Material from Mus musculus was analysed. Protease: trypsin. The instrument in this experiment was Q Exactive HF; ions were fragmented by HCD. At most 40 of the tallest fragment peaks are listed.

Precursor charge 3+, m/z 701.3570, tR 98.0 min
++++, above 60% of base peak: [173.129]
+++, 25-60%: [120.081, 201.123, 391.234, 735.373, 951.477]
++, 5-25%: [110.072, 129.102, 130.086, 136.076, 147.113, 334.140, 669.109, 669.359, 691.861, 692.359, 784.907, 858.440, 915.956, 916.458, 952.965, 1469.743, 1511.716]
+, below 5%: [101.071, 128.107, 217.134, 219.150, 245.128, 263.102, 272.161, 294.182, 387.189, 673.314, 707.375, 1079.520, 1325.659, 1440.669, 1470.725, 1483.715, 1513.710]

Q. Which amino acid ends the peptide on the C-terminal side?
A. Lysine (K)

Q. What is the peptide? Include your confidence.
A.
#1 SIADFVSGAESRTYNLPFK	99%

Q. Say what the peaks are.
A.
120.081: imm(F)
129.102: y1-H2O
130.086: y1-NH3
136.076: imm(Y)
147.113: y1
173.129: a2
201.123: b2
217.134: internal PF-CO
245.128: internal PF
263.102: internal DF
272.161: b3
294.182: y2
334.140: internal ADF
387.189: b4
391.234: y3
691.861: y12++
692.359: y12++ 13C
735.373: y13++
784.907: y14++
858.440: y15++
915.956: y16++
916.458: y16++ 13C
951.477: y17++
1469.743: y13

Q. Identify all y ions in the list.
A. y1, y2, y3, y12, y13, y14, y15, y16 and y17.